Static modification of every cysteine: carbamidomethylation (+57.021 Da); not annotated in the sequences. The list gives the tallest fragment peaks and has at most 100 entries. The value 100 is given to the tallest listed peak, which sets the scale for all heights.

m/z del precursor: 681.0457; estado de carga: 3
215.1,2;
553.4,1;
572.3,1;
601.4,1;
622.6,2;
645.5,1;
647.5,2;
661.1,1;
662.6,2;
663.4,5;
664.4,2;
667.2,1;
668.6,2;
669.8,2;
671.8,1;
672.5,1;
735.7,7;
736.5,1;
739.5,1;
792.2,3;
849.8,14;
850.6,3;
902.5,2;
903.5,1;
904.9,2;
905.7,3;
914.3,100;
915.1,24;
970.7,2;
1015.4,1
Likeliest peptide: TLEDLIIEVIYADIVHGK
Confidence: 0.99
Formula: C94H153N21O29
Theoretical neutral mass: 2040.1143 Da
Precursor error: +0.5 ppm
Backbone bonds with an ion: 6 of 17
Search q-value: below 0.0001
Measured neutral mass: 2040.115 Da
Assignments: 668.6 y6 | 902.5 y8 | 735.7 y13^2 | 792.2 y14^2 | 849.8 y15^2 | 914.3 y16^2 | 215.1 b2 | 669.8 y12-H2O^2 | 903.5 y8 isotope

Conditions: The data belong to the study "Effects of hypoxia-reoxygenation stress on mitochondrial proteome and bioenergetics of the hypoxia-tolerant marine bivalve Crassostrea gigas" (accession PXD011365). The sample was obtained from Magallana gigas. The sample: material: gill mitochondria; extract: phosphoprotein-enriched mitochondrial proteins. Peptides were generated by digestion with trypsin. Expect fragment mass errors of up to 0.5 m/z.